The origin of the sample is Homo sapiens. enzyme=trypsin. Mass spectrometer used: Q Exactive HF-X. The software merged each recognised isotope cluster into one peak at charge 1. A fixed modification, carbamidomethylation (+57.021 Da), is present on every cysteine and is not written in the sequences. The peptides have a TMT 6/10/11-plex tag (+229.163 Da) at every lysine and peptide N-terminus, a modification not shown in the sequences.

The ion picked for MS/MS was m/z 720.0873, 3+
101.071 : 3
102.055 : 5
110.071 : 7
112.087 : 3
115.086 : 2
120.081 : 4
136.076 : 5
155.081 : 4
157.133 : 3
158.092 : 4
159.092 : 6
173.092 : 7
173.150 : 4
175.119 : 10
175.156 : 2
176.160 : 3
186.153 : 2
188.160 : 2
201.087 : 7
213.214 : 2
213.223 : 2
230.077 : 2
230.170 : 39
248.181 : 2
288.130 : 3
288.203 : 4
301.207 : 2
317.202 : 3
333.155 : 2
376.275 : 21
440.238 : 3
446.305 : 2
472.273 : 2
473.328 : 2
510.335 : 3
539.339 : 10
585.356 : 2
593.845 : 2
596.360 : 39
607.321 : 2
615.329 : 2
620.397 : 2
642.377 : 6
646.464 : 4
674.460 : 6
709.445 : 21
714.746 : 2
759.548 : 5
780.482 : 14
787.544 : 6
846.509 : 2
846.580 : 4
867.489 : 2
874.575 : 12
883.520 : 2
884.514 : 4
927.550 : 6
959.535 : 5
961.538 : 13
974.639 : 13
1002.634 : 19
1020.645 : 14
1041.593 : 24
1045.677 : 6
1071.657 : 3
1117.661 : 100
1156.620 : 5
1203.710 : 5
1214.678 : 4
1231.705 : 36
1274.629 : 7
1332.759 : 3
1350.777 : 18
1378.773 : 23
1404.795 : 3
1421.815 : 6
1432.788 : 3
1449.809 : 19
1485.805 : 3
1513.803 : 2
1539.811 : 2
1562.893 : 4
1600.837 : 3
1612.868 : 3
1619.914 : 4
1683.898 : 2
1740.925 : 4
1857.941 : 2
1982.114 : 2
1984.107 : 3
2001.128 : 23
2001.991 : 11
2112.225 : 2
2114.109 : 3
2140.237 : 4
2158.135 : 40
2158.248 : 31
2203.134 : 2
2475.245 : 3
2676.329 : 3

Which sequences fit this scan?
SKLSQN(+0.98)NFALGYK
Probability correct: 98%

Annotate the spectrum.
376.275 is y1; 539.339 is y2; 596.360 is y3; 709.445 is y4; 780.482 is y5; 927.550 is y6; 1041.593 is y7; 1156.620 is y8; 317.202 is b1; 674.460 is b2; 787.544 is b3; 874.575 is b4; 1002.634 is b5; 1117.661 is b6; 1231.705 is b7; 1378.773 is b8; 1449.809 is b9; 1562.893 is b10; 1619.914 is b11; 1214.678 is b7-NH3; 1432.788 is b9-NH3; 646.464 is a2; 759.548 is a3; 846.580 is a4; 974.639 is a5; 1203.710 is a7; 1350.777 is a8; 1421.815 is a9; 2158.248 is prec; 230.077 is int. N(+0.98)N; 333.155 is int. NFA; 101.071 is Q immonium; 120.081 is F immonium; 136.076 is Y immonium; 230.170 is tag ion

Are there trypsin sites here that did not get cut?
Number missed: 1, directly after K2.

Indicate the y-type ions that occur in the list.
y1, y2, y3, y4, y5, y6, y7 and y8.

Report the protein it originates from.
Non-selective voltage-gated ion channel VDAC3 (VDAC3, Q9Y277), residues 162 to 174.

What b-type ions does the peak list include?
b1, b2, b3, b4, b5, b6, b7, b8, b9, b10 and b11.